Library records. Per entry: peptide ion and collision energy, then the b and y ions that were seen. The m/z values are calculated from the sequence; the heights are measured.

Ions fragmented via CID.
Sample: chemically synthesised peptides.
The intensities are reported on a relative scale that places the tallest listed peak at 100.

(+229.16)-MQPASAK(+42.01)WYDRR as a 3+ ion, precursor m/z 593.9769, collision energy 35
-----
166.114: 24 [y2 2+]
175.119: 11 [y1]
223.627: 1 [y3 2+]
305.159: 3 [y4 2+]
331.220: 25 [y2]
361.211: 13 [b1]
398.198: 9 [y5 2+]
446.247: 4 [y3]
483.251: 11 [y6 2+]
489.269: 71 [b2]
493.271: 6 [b7 2+]
518.770: 8 [y7 2+]
562.286: 15 [y8 2+]
586.322: 17 [b3]
609.310: 5 [y4]
646.331: 36 [y10 2+]
657.359: 23 [b4]
667.842: 11 [b9 2+]
710.360: 24 [y11 2+]
725.355: 11 [b10 2+]
744.391: 18 [b5]
795.390: 9 [y5]
803.406: 70 [b11 2+]
815.428: 27 [b6]
985.534: 30 [b7]
1171.613: 3 [b8]
1291.654: 2 [y10]
1334.677: 2 [b9]
1449.703: 100 [b10]
-----

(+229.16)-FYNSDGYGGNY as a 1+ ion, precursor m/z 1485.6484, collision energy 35
-----
540.302: 6 [b2]
654.345: 10 [b3]
741.377: 9 [b4]
856.404: 100 [b5]
913.425: 16 [b6]
1076.489: 34 [b7]
1109.417: 3 [y10]
1133.510: 18 [b8]
1190.532: 15 [b9]
1304.574: 41 [b10]
-----

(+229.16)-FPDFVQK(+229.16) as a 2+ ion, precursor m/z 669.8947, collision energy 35
-----
375.739: 1 [y4 2+]
376.276: 28 [y1]
377.239: 51 [b1]
474.291: 1 [b2]
504.334: 17 [y2]
589.318: 73 [b3]
603.403: 10 [y3]
736.387: 9 [b4]
750.471: 87 [y4]
835.455: 10 [b5]
865.498: 5 [y5]
962.551: 100 [y6]
963.514: 22 [b6]
-----

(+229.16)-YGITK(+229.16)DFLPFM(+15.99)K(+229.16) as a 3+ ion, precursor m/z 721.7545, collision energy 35
-----
384.220: 5 [y4 2+]
568.839: 68 [b6 2+]
642.374: 26 [b7 2+]
698.916: 100 [b8 2+]
767.432: 26 [y4]
1027.585: 11 [y6]
1396.824: 5 [b8]
-----

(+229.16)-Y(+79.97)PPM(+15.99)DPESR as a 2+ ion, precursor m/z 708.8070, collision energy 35
-----
262.151: 15 [y2]
472.711: 2 [y8 2+]
473.200: 23 [b1]
488.246: 100 [y4]
603.273: 4 [y5]
750.309: 2 [y6]
814.341: 4 [b4]
929.368: 72 [b5]
944.414: 15 [y8]
1155.463: 4 [b7]
-----

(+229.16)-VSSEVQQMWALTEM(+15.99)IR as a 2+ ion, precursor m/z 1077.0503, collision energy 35
-----
329.239: 23 [b1]
416.271: 20 [b2]
435.238: 8 [y3]
503.303: 17 [b3]
564.281: 7 [y4]
583.788: 3 [y9 2+]
632.345: 100 [b4]
647.818: 2 [y10 2+]
665.329: 20 [y5]
731.414: 80 [b5]
761.381: 5 [y12 2+]
778.413: 22 [y6]
849.450: 37 [y7]
859.472: 70 [b6]
912.935: 5 [y15 2+]
987.531: 85 [b7]
1035.529: 90 [y8]
1118.571: 90 [b8]
1166.570: 32 [y9]
1294.628: 25 [y10]
1304.651: 60 [b9]
1375.688: 57 [b10]
1422.687: 33 [y11]
1488.772: 48 [b11]
1521.755: 25 [y12]
1589.819: 13 [b12]
1650.798: 8 [y13]
1718.862: 18 [b13]
1737.830: 10 [y14]
1824.862: 32 [y15]
1865.897: 2 [b14]
1978.982: 8 [b15]
-----